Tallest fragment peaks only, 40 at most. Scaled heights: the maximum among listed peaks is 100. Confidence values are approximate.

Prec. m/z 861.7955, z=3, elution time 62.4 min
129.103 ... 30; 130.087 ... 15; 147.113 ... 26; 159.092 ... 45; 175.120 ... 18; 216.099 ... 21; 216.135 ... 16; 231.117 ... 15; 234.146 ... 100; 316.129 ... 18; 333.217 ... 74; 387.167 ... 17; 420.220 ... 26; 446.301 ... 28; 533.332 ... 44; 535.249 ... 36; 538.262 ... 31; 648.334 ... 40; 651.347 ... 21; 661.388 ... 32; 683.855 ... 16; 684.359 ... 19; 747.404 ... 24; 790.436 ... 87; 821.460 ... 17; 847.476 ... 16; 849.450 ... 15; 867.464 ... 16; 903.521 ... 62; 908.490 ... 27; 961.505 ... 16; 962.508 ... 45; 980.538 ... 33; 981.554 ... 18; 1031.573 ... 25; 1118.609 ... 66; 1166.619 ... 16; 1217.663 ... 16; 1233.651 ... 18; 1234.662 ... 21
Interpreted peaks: 129.103 y1-H2O; 130.087 y1-NH3; 147.113 y1; 159.092 W immonium; 216.099 int(SQ); 216.135 y2-H2O; 234.146 y2; 316.129 int(WE); 333.217 y3; 387.167 int(WEA); 446.301 y4; 533.332 y5; 648.334 b11 2+; 661.388 y6; 683.855 b12 2+; 684.359 b12 2+ M+1; 790.436 y7; 849.450 b8-H2O; 867.464 b8; 903.521 y8; 980.538 b9; 1031.573 y9; 1118.609 y10; 1166.619 b10; 1217.663 y11
Assignment: ELSSLHSLLWEAVSQLEQSIVSK, confident, 99%
Molecular formula: C115H187N29O38 | Theoretical neutral mass: 2582.3592 Da | Intensity explained: 71% | Bonds covered: 15 of 22 | From protein: Disabled homolog 2-interacting protein (DAB2IP, Q5VWQ8) | Protein positions: 616-638 | Species: Homo sapiens | Observed mass: 2582.365 Da

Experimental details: Species: Homo sapiens. Digest: trypsin. The experiment used HCD for fragmentation.